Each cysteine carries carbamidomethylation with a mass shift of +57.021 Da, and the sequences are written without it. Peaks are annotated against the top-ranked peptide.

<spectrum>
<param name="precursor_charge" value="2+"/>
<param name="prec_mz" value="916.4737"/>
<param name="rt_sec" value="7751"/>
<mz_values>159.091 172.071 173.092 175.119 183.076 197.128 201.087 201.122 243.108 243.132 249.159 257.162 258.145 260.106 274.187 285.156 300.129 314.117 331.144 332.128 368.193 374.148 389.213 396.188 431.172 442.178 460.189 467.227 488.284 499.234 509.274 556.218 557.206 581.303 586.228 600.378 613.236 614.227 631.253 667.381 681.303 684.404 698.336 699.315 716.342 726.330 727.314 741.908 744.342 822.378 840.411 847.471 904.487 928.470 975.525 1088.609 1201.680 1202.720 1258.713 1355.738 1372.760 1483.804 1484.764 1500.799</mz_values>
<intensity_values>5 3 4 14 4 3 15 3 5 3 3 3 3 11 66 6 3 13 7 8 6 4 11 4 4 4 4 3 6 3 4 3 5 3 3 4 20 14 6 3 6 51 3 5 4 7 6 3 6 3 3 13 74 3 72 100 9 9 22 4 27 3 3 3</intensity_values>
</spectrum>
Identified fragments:
- 172.071: int. NG
- 173.092: a2
- 175.119: y1
- 183.076: b2-H2O
- 197.128: int. PV
- 201.087: b2
- 243.108: int. QN
- 257.162: y2-NH3
- 260.106: int. MQ
- 274.187: y2
- 285.156: int. NGI
- 300.129: int. QNG
- 314.117: b3-H2O
- 331.144: int. AMQ
- 332.128: b3
- 374.148: int. MQN
- 389.213: y3
- 431.172: int. MQNG
- 442.178: b4-H2O
- 460.189: b4
- 488.284: y4
- 556.218: b5-H2O
- 557.206: b5-NH3
- 613.236: b6-H2O
- 614.227: b6-NH3
- 631.253: b6
- 667.381: y6-NH3
- 684.404: y6
- 716.342: a7
- 726.330: b7-H2O
- 727.314: b7-NH3
- 741.908: y14-H2O 2+
- 744.342: b7
- 847.471: y7
- 904.487: y8
- 975.525: y9
- 1088.609: y10
- 1201.680: y11
- 1258.713: y12
- 1355.738: y13-NH3
- 1372.760: y13
- 1483.804: y14-NH3
- 1500.799: y14
Putative peptide: EAMQNGILAGYPVVDVR (0.99)
PTMs: none; Error: +1.7 ppm; Share of listed intensity explained: 89%; Bonds covered: 14 of 16; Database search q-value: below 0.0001; Source protein: Elongation factor G (fusA, O66428); Order taken from the database: E1-A2, P12-V13

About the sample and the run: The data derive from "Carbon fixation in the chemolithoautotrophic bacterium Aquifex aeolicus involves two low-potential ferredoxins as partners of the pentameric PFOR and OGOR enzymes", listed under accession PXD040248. Sample species: Aquifex aeolicus. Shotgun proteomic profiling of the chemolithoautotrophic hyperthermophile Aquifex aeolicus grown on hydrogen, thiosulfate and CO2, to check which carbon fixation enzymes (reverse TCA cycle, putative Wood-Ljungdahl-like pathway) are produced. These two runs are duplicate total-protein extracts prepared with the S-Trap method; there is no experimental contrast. Proteolytic enzyme: trypsin. Which instrument and fragmentation? Q Exactive and HCD.